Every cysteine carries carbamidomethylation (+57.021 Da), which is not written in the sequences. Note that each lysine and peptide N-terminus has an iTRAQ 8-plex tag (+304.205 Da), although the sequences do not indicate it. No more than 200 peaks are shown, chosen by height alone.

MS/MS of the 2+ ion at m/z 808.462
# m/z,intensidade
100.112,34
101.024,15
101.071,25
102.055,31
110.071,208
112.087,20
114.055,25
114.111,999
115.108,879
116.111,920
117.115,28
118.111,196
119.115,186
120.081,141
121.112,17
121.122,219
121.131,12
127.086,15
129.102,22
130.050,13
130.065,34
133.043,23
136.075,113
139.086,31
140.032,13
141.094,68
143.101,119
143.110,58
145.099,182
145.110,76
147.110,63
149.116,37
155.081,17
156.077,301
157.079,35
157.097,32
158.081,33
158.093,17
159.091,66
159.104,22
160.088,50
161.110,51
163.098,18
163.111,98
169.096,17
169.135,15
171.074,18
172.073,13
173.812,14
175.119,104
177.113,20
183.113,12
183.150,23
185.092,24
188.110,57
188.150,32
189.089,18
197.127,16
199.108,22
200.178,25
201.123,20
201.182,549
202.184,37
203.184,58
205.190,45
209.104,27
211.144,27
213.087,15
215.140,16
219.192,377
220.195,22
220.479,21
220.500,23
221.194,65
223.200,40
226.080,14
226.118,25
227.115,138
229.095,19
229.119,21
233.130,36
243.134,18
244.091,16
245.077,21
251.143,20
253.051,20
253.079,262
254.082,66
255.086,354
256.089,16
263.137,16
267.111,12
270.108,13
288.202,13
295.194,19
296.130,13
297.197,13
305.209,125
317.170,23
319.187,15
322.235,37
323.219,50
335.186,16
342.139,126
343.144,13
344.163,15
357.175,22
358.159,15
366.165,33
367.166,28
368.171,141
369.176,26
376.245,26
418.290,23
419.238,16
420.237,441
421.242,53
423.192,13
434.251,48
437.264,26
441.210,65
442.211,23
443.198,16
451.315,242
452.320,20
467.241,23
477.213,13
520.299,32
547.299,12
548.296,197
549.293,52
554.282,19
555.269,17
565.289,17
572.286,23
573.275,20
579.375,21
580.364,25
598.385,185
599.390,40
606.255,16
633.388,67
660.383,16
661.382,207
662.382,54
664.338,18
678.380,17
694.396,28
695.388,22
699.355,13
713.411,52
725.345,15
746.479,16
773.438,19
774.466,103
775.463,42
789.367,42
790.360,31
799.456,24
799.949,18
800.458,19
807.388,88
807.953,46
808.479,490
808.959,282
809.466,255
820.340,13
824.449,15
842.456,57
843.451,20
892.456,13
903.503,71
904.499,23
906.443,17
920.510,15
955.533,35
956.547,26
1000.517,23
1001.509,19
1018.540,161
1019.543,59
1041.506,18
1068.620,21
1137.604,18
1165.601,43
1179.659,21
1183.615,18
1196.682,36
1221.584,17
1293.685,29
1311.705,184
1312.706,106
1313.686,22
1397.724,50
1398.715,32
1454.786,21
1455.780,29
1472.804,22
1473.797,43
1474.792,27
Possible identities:
1. DQLIEDFK: 99%
PTMs: only the fixed ones | Molecular formula: C59[13C]14H118N16[15N]2O22 | Calculated mass: 1614.9078 Da | Matched intensity: 42% | Cleavage: one end was not made by the enzyme | Residues whose order the peaks leave open: none
Assigned peaks: 101.07 immonium Q, 102.06 immonium E, 114.11 reporter, 115.11 reporter, 116.11 reporter, 117.12 reporter, 118.11 reporter, 119.12 reporter, 121.11 reporter, 121.12 reporter, 305.21 tag ion, 358.16 int(IED), 420.24 b1, 421.24 b1 13C, 451.32 y1, 452.32 y1 13C, 520.30 a2, 548.30 b2, 598.39 y2, 599.39 y2 13C, 633.39 a3, 661.38 b3, 662.38 b3 13C, 695.39 y3-H2O, 713.41 y3, 774.47 b4, 775.46 b4 13C, 799.46 parent-H2O 2+, 824.45 y4-H2O, 842.46 y4, 903.50 b5, 904.50 b5 13C, 955.53 y5, 1000.52 b6-H2O, 1018.54 b6, 1019.54 b6 13C, 1068.62 y6, 1137.60 a7, 1165.60 b7, 1179.66 y7-NH3, 1196.68 y7

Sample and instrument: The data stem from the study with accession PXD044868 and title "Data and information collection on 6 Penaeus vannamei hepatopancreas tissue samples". Source organism: Penaeus vannamei. Conditions of this sample: material: hepatopancreas; treatment: white spot syndrome virus infection; time: 12 h post infection. The digesting enzyme was trypsin. The instrument was Q Exactive HF.